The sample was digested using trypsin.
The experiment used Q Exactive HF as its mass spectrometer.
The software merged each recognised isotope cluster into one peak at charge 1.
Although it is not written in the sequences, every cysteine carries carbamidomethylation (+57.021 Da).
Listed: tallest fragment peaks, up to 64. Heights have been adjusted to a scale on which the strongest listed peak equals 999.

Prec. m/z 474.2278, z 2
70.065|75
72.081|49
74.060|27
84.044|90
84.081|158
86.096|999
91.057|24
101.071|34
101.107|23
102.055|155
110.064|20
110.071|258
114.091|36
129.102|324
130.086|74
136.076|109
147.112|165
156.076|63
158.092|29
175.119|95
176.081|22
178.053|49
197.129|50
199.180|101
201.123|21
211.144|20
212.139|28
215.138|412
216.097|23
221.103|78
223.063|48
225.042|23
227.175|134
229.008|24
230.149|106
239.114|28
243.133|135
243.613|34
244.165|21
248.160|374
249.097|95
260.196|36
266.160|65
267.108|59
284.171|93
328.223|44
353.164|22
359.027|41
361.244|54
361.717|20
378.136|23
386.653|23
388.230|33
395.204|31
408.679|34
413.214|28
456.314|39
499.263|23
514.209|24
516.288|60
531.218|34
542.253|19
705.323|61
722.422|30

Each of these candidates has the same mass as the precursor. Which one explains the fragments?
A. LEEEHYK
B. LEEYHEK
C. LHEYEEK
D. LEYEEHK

Chosen: D (LEYEEHK). Looking at matched b and y ions, we get 4 for A, 5 for B, 1 for C and 7 for D.

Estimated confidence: 98%
Assigned peaks: y1 +K = 147.11, y2 +H = 284.17, y3 +E = 413.21, y4 +E = 542.25, y5 +Y = 705.32, y5^2 = 353.16, b2 +LE = 243.13, y1-H2O = 129.10, y1-NH3 = 130.09, y2-H2O = 266.16, y3-H2O = 395.20, y6-H2O^2 = 408.68, a2 = 215.14, int(EH-CO) = 239.11, int(EH-H2O) = 249.10, int(EH) = 267.11, E-H2O immonium = 84.04, K-NH3 immonium = 84.08, L/I immonium = 86.10, K immonium = 101.11, E immonium = 102.06, H immonium = 110.07, Y immonium = 136.08